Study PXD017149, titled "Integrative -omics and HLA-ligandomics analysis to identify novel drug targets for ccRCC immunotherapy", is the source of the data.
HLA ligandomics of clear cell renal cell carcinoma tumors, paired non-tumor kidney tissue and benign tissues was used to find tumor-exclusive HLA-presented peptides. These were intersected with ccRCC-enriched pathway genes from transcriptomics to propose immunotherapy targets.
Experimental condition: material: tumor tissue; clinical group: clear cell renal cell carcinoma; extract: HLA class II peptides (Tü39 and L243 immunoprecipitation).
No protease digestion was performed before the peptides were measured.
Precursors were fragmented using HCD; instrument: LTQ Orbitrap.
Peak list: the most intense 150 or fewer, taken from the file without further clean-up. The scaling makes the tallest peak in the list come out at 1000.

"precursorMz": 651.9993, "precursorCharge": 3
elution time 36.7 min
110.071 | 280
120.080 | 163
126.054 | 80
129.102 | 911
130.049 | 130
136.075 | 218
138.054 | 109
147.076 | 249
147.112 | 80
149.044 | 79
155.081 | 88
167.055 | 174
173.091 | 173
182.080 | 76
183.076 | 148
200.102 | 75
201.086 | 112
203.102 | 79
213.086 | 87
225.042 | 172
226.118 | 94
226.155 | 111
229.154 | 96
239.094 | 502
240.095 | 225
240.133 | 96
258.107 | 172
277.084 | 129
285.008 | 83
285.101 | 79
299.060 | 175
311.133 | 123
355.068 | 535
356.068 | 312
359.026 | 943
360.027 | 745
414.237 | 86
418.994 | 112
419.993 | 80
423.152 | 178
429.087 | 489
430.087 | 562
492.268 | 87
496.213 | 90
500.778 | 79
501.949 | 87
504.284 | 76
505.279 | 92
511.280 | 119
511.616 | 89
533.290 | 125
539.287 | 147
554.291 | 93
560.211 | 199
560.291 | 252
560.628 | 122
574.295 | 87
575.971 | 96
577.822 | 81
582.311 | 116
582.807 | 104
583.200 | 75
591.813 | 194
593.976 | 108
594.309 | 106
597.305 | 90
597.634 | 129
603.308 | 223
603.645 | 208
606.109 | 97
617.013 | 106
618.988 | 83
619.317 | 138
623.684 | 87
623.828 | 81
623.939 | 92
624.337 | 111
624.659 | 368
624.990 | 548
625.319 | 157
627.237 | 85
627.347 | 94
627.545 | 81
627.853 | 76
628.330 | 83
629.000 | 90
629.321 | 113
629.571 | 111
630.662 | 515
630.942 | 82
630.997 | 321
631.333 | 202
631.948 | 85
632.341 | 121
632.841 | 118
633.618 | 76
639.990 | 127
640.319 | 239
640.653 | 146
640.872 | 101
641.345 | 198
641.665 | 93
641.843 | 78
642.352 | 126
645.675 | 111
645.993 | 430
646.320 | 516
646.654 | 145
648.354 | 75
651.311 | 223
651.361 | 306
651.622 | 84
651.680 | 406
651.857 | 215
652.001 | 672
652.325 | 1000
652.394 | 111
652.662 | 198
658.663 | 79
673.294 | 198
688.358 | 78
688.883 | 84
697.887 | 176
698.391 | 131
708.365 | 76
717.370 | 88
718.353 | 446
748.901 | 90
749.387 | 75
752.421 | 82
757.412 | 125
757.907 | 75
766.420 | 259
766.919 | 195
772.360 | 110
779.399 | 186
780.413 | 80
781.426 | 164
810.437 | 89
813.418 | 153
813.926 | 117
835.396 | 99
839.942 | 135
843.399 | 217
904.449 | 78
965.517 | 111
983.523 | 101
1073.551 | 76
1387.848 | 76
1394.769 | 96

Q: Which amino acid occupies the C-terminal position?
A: Glutamine (Q)

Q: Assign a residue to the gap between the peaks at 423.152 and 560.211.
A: Subtraction gives 137.059, which matches the residue mass of histidine (H) (137.059).

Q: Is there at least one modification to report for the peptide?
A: Yep: oxidation on M14.

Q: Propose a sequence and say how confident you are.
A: EAQKRELQQAVLHM(ox)EQ
ID confidence: secure, 99%
Also possible: n/a

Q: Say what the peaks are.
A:
ion	m/z
y1	147.076
y3	423.152
y4	560.211
y5	673.294
y6	772.360
y7	843.399
y13++	813.418
b2	201.086
b8	983.523
b8++	492.268
b10++	591.813
b11++	641.345
b12	1394.769
b12++	697.887
b13++	766.420
b14++	839.942
b15++	904.449
y1-NH3	130.049
y2-H2O	258.107
y4-CH4SO	496.213
y6-CH4SO	708.365
y7-CH4SO	779.399
y13-CH4SO++	781.426
b2-H2O	183.076
b3-H2O	311.133
b8-H2O	965.517
b12-H2O++	688.883
b13-H2O++	757.412
a2	173.091
precursor-CH4SO+++	630.662
precursor-H2O+++	645.993
H immonium	110.071
precursor-CH4SO+++ isotope	630.997
precursor-CH4SO+++ 2nd isotope	631.333
b11++ isotope	641.843
b12++ isotope	698.391
b13-H2O++ isotope	757.907
b13++ isotope	766.919
y13++ isotope	813.926

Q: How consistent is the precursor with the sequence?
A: Since the calculated m/z is 651.9985, the error works out to +1.2 ppm.